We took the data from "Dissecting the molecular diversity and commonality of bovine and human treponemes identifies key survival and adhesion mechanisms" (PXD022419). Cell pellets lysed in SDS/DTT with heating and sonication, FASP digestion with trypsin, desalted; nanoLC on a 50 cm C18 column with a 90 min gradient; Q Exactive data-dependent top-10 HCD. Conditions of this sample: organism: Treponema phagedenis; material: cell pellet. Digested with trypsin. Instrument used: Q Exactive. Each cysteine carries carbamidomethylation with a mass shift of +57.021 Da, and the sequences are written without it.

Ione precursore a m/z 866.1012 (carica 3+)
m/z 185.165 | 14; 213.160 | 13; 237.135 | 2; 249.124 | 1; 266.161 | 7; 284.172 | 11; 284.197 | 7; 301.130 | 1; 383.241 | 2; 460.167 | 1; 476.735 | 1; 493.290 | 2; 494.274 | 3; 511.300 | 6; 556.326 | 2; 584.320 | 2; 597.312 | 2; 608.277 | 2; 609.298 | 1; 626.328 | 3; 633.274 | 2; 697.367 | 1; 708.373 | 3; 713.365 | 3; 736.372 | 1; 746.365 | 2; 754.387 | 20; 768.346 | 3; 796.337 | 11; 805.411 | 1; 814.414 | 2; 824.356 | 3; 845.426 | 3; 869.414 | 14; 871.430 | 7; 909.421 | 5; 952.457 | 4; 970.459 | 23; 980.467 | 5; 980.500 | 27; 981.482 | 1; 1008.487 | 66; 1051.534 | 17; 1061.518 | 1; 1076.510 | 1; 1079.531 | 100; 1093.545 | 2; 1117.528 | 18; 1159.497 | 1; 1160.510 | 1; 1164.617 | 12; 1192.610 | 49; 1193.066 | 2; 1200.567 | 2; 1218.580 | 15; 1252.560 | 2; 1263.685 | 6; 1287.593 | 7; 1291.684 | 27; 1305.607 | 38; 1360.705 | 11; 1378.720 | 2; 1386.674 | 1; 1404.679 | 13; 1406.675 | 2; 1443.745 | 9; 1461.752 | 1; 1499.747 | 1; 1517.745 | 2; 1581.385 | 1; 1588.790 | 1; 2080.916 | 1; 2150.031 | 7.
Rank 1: VIAYHETGHALVSTFTDGADQVHK
Confidence: 99%
Molecular formula: C115H174N32O37 | Theoretical neutral mass: 2595.2718 Da | Explained intensity: 90% | Bonds covered: 21 of 23 | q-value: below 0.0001 | Order not fixed by the main ion series: V1-I2, H23-K24
Fragment matches: 185.165 -> a(2), 213.160 -> b(2), 237.135 -> internal-VH, 249.124 -> internal-TF, 266.161 -> y(2)-H2O, 284.172 -> y(2), 284.197 -> b(3), 301.130 -> internal-YH, 383.241 -> y(3), 476.735 -> y(9)-H2O^2, 493.290 -> y(4)-H2O, 494.274 -> y(4)-NH3, 511.300 -> y(4), 556.326 -> a(5), 584.320 -> b(5), 609.298 -> y(5)-NH3, 626.328 -> y(5), 697.367 -> y(6), 713.365 -> b(6), 736.372 -> y(7)-H2O, 754.387 -> y(7), 814.414 -> b(7), 869.414 -> y(8), 871.430 -> b(8), 952.457 -> y(9)-H2O, 970.459 -> y(9), 980.500 -> a(9), 1008.487 -> b(9), 1051.534 -> a(10), 1061.518 -> b(10)-H2O, 1079.531 -> b(10), 1117.528 -> y(10), 1164.617 -> a(11), 1192.610 -> b(11), 1200.567 -> y(11)-H2O, 1218.580 -> y(11), 1263.685 -> a(12), 1287.593 -> y(12)-H2O, 1291.684 -> b(12), 1305.607 -> y(12), 1360.705 -> b(13)-H2O, 1378.720 -> b(13), 1386.674 -> y(13)-H2O, 1404.679 -> y(13), 1461.752 -> b(14)-H2O, 1499.747 -> y(14)-H2O, 1517.745 -> y(14), 1588.790 -> y(15), 2150.031 -> y(20)